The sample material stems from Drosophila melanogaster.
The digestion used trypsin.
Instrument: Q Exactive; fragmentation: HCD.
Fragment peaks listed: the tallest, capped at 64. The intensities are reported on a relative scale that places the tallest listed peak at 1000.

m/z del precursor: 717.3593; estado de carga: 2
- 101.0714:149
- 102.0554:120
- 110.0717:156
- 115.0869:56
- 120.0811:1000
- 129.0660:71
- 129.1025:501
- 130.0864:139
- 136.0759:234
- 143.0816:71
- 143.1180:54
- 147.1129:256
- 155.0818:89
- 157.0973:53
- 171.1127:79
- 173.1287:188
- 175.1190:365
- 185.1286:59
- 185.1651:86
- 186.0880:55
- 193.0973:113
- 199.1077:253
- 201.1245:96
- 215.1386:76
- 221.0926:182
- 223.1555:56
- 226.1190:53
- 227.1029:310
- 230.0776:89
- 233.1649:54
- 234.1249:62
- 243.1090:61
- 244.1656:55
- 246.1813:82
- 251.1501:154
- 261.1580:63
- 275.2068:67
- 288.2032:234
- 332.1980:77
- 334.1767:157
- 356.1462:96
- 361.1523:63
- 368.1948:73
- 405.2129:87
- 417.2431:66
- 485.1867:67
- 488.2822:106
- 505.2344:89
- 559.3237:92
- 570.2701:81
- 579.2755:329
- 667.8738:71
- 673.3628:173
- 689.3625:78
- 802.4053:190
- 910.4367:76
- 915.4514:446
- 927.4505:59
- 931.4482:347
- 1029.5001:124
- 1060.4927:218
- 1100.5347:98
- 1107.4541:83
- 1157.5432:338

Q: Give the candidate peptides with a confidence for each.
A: GYLANPEAISQDR
Est. probability: 0.90
Other contenders: none found

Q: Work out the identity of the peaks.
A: immonium Q 101.0714; immonium E 102.0554; immonium Y 136.0759; y1 175.1190; a2 193.0973; b2 221.0926; b3 334.1767; b4 405.2129; y4 505.2344; y6 689.3625; y8 915.4514; y9 1029.5001; y10 1100.5347

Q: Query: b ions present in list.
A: b2, b3 and b4.